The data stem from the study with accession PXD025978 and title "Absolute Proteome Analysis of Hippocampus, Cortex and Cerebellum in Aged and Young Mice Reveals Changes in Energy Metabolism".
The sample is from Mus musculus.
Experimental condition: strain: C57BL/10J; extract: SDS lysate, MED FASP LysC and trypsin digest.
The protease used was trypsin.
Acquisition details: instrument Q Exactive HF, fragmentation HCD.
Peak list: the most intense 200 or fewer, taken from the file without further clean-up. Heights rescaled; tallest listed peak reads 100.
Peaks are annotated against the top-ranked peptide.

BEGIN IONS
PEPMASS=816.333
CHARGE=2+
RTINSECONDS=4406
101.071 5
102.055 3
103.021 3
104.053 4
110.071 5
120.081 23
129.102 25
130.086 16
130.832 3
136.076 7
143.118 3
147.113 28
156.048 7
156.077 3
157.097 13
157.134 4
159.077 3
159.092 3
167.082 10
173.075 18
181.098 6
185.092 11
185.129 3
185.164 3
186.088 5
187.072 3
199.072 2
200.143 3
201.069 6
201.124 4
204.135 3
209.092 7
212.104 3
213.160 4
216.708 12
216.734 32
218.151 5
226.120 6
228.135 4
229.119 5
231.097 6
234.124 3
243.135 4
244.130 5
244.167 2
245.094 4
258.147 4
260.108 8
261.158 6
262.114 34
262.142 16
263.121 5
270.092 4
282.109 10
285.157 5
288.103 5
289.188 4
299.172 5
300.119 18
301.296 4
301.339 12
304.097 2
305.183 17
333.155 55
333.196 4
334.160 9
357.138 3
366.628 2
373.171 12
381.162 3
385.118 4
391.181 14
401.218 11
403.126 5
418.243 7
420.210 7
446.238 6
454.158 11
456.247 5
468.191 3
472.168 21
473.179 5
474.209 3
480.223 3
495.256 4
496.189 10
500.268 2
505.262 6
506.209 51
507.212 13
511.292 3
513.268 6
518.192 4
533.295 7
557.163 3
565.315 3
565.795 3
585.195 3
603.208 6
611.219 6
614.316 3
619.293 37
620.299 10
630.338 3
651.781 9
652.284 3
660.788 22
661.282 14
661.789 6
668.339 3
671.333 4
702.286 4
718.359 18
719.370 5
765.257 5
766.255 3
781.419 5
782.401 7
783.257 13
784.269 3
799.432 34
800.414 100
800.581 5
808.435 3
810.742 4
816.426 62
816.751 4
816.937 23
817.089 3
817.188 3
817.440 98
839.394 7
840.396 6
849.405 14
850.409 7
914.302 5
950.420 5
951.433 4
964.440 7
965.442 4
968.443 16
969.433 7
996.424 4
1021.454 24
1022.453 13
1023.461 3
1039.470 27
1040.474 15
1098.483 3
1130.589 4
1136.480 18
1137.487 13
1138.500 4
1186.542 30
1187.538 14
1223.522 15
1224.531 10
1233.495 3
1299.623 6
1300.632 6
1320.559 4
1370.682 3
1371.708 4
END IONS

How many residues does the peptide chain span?
A total of 15 residues.

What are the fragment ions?
147.113 y1
262.142 y2
391.181 y3
506.209 y4
619.293 y5
718.359 y6
849.405 y7
964.440 y8
1021.454 y9
1136.480 y10
1223.522 y11
1320.559 y12
660.788 y12²⁺
209.092 b2
496.189 b5
611.219 b6
783.257 b8
914.302 b9
129.102 y1-H2O
130.086 y1-NH3
244.130 y2-H2O
373.171 y3-H2O
474.209 y8-NH3²⁺
651.781 y12-H2O²⁺
765.257 b8-H2O
181.098 a2
468.191 a5
270.092 internal-CPS-H2O
282.109 internal-PSD-H2O
288.103 internal-CPS
300.119 internal-PSD
304.097 internal-GDM
357.138 internal-PSDG
403.126 internal-CPSD
472.168 internal-PSDGD
603.208 internal-PSDGDM
101.071 imm. Q
102.055 imm. E
104.053 imm. M
507.212 y4 M+1
620.299 y5 M+1
652.284 y12-H2O²⁺ M+1
766.255 b8-H2O M+1
850.409 y7 M+1
965.442 y8 M+1
1022.453 y9 M+1
1023.461 y9 M+2
1137.487 y10 M+1
1138.500 y10 M+2
1224.531 y11 M+1

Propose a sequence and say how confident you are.
[Gln->pyro-Glu]-QPCPSDGDMVIDEDK
Probability: 99%

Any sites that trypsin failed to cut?
None were missed.

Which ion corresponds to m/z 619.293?
m/z 619.293 = y5; the last 5 residues (IDEDK), charge 1+.

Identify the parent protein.
PC4 and SFRS1-interacting protein (Psip1, Q99JF8), residues 201 to 215.

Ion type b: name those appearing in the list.
b2, b5, b6, b8 and b9.